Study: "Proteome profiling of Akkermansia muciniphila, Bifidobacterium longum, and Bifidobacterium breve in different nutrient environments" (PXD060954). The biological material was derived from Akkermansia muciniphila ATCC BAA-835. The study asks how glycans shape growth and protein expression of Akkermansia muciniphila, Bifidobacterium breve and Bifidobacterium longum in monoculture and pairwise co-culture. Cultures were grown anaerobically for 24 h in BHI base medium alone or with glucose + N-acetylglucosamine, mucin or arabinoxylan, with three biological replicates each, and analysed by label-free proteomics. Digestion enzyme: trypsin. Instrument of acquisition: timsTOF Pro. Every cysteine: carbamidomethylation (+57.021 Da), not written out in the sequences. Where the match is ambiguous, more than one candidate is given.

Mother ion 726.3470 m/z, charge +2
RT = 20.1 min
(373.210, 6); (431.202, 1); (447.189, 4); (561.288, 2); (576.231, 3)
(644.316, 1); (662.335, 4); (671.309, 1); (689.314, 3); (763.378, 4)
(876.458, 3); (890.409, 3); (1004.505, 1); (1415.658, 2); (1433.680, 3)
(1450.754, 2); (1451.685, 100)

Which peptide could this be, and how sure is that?
PSFDEITTSTPEK (0.99)

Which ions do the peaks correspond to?
373.210  y(3)
561.288  y(5)
662.335  y(6)
763.378  y(7)
876.458  y(8)
447.189  b(4)
576.231  b(5)
689.314  b(6)
671.309  b(6)-H2O
1451.685  precursor

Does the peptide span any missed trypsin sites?
Missed sites: 0.

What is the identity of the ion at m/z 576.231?
m/z: 576.231 | Ion: b(5) | Description: the first 5 residues (PSFDE), charge 1+

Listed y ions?
y3, y5, y6, y7 and y8.